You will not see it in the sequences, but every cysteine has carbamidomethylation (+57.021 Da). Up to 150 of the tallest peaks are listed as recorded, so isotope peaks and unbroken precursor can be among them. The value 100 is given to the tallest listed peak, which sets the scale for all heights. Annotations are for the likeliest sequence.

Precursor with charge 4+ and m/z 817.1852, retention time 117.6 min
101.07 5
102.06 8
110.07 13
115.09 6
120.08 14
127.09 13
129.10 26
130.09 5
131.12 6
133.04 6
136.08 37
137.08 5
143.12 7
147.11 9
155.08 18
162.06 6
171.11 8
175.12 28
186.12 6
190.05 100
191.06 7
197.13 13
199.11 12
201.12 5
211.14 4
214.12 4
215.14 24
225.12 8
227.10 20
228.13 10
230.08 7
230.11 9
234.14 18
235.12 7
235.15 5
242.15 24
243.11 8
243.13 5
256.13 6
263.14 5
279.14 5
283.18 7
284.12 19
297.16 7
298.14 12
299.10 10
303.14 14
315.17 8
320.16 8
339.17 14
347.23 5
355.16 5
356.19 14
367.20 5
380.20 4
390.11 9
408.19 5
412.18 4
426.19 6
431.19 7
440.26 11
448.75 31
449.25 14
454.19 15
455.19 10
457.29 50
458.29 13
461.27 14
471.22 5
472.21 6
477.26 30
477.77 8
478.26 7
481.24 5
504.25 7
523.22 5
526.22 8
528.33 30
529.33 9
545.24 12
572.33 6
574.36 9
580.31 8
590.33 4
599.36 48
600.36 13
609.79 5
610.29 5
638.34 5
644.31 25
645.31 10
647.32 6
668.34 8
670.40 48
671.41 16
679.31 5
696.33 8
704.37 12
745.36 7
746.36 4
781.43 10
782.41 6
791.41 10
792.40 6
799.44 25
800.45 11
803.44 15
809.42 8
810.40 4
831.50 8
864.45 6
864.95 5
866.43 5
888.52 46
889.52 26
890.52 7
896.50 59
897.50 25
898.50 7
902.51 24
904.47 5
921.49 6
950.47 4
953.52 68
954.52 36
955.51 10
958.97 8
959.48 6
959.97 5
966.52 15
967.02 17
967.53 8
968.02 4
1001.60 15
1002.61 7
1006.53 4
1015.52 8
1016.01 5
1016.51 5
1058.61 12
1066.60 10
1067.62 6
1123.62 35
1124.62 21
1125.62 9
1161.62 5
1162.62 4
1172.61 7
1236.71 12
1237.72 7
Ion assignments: imm. Q at 101.07, imm. E at 102.06, imm. H at 110.07, internal-PG-28 at 127.09, internal-GL-28 at 143.12, internal-PG at 155.08, a1 at 162.06, internal-GL at 171.11, y1 at 175.12, internal-GK at 186.12, b1 at 190.05, b1 isotope at 191.06, internal-TP at 199.11, internal-VT at 201.12, internal-LP at 211.14, internal-NV at 214.12, internal-PE at 227.10, internal-GLG at 228.13, internal-PH at 235.12, internal-LQ at 242.15, internal-QN at 243.11, internal-PGK at 283.18, internal-PGE at 284.12, internal-AAPG at 297.16, internal-PEA at 298.14, b2 at 303.14, internal-NVT at 315.17, internal-GPEA at 355.16, internal-LQN at 356.19, b3-64 at 367.20, internal-HNK at 380.20, b3 at 431.19, y4-17 at 440.26, y9^2 at 448.75, y9^2 isotope at 449.25, internal-PGEGN at 455.19, y4 at 457.29, y4 isotope at 458.29, y10^2 at 477.26, y10^2 isotope at 477.77, y10^2 2nd isotope at 478.26, b8-18^2 at 481.24, y5 at 528.33, y5 isotope at 529.33, b4 at 545.24, b5-64 at 580.31, y6 at 599.36, y6 isotope at 600.36, b5 at 644.31, b5 isotope at 645.31, y7 at 670.40, y7 isotope at 671.41, b6 at 745.36, b6 isotope at 746.36, y8-18 at 781.43, y8-17 at 782.41, y8 at 799.44, y8 isotope at 800.45, y9 at 896.50, y9 isotope at 897.50, y9 2nd isotope at 898.50, y10 at 953.52, y10 isotope at 954.52, b18^2 at 958.97, b18^2 isotope at 959.48, y21^2 at 966.52, y21^2 isotope at 967.02, y21^2 2nd isotope at 967.53, b19^2 at 1015.52, y11 at 1066.60, y12 at 1123.62, y12 isotope at 1124.62, y12 2nd isotope at 1125.62, y13 at 1236.71, y13 isotope at 1237.72
Proposed peptide: (ac)-M(ox)LQNVTPHNKLPGEGNAGLLGLGPEAAAPGKR
Confidence: very strong
PTMs: acetylation on the N-terminus and oxidation on M1
Share of listed intensity explained: 64%
Precursor neutral mass: 3264.712 Da
Order not shown by the fragments: P7-L11, P12-G18, P29-K31

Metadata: Species sampled: Homo sapiens. Sample conditions: material: peripheral blood mononuclear cells; treatment: untreated control; extract: nuclear proteins; method: Q Exactive LC-MS/MS. The sample was digested using trypsin. The data were collected using HCD fragmentation.